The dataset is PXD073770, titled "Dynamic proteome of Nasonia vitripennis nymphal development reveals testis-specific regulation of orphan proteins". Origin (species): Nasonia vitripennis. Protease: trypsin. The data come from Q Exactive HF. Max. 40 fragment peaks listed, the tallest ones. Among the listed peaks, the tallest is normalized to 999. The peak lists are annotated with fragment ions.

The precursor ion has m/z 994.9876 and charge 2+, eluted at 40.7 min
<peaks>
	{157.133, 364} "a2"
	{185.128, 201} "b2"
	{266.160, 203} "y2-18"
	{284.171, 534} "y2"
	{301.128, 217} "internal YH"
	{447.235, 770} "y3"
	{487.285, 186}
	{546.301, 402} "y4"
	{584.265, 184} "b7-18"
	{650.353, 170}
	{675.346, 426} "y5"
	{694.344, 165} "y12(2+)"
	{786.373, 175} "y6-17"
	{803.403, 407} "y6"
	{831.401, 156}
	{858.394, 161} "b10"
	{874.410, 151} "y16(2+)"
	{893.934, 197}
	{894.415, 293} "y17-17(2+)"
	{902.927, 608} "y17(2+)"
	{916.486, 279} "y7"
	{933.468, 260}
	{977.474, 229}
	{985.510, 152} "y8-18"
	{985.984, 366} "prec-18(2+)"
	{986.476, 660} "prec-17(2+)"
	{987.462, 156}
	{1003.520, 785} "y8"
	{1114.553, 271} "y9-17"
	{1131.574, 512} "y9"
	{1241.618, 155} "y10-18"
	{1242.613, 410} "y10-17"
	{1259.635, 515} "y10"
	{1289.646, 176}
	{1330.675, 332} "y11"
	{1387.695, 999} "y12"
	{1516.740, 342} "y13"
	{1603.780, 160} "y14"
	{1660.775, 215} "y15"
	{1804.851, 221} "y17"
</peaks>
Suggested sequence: AIGSGSEGAQQSLQEVYHK (almost certain, 99%)
Theoretical neutral mass: 1987.9599 Da; Intensity explained: 88%; Measured neutral mass: 1987.961 Da; Order not fixed by the main ion series: A1-I2, H18-K19